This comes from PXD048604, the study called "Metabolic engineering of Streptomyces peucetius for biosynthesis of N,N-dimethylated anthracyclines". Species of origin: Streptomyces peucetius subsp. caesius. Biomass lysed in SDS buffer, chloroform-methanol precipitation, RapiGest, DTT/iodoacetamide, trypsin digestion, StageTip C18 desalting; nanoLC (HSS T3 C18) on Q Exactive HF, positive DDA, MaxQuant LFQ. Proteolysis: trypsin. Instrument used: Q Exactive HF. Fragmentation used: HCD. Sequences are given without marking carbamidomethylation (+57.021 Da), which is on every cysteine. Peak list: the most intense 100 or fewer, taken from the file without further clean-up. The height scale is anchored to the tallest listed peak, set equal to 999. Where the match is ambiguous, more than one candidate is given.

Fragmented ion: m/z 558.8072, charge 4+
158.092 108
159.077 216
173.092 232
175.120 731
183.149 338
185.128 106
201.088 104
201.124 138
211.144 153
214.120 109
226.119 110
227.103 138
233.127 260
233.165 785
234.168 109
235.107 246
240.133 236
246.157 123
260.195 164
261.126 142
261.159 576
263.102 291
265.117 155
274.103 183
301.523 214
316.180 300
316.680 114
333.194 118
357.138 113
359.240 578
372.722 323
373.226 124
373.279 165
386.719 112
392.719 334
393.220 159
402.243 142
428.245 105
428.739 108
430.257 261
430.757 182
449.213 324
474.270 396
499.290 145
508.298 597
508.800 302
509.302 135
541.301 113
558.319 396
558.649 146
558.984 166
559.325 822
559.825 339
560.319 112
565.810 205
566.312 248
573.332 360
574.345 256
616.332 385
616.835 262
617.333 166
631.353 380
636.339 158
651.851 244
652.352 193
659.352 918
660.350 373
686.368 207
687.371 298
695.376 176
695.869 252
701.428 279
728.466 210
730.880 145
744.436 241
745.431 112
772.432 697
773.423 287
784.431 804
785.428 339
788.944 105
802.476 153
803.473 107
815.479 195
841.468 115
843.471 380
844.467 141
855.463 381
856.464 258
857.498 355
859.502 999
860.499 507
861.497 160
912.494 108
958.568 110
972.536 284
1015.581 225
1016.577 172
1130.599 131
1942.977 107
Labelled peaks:
y8 859.50
b5 659.35
y1 175.12
b6 772.43
y10(2+) 508.30
y3 359.24
y8+i 860.50
y4 474.27
y12(2+) 616.33
a5 631.35
b7 843.47
b5+i 660.35
y5 573.33
internal-PL-28 183.15
b3 449.21
y10(2+)+i 508.80
y6 701.43
y12(2+)+i 616.84
y8(2+) 430.26
y11(2+)+i 566.31
y13(2+) 651.85
a6 744.44
internal-AT 173.09
y10 1015.58
internal-AS 159.08
y14-18(2+) 686.37
y11(2+) 565.81
a7 815.48
y13(2+)+i 652.35
internal-TDG 274.10
y8(2+)+i 430.76
y14(2+) 695.38
y10+i 1016.58
y12(2+)+2i 617.33
y8+2i 861.50
a2 265.12
internal-PL 211.14
y7 802.48
y10-18(2+) 499.29
y15(2+) 730.88
b7+i 844.47
y10(2+)+2i 509.30
y11 1130.60
y2 246.16
b6(2+) 386.72
y9 958.57
internal-GVG 214.12
y1-17 158.09
b8-18 912.49
y7+i 803.47
internal-LA 185.13
Potential peptides:
#1 YERPLLASATDGVGTKVDIAR (prob. 0.99)
Modified residues: none
Molecular formula: C97H162N28O32
Mass error: +3.9 ppm
Backbone bonds with an ion: 17 of 20
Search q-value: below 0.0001
Protein match: Phosphoribosylformylglycinamidine cyclo-ligase (purM, A0ABY6I8B9)
Measured neutral mass: 2231.200 Da
Stretches of unproven order: Y1-R3, P4-L5